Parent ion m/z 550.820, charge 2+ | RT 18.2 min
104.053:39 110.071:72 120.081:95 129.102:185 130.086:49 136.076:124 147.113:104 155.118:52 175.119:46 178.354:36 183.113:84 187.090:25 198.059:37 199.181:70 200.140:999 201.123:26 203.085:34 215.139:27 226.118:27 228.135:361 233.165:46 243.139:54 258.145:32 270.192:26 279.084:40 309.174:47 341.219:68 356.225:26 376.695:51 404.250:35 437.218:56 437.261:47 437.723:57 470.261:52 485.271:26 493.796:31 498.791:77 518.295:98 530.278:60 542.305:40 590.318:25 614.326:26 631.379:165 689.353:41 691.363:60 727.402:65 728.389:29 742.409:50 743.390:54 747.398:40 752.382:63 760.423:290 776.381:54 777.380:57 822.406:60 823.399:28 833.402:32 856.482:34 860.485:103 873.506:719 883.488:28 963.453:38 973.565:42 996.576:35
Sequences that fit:
#1 NILEINKEK | 0.99
Mods: none
Chemical formula: C48H85N13O16
Explained intensity: 61%
Residues the ladder does not order: K7-E8
Ions assigned:
129.10: y1-H2O
130.09: y1-NH3
147.11: y1
200.14: a2
228.14: b2
258.15: y2-H2O
341.22: b3
404.25: y3
437.26: y7^2
470.26: b4
485.27: int. EINK
493.80: y8^2
518.30: y4
542.31: precursor-NH3^2
631.38: y5
742.41: y6-H2O
743.39: y6-NH3
760.42: y6
856.48: y7-NH3
873.51: y7

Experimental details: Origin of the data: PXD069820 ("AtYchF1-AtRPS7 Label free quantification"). The specimen is from Arabidopsis thaliana. Conditions of this sample: material: whole seedlings; time: 11 days old. Peptides were generated by digestion with trypsin. Data were collected with HCD fragmentation on Orbitrap Fusion Lumos.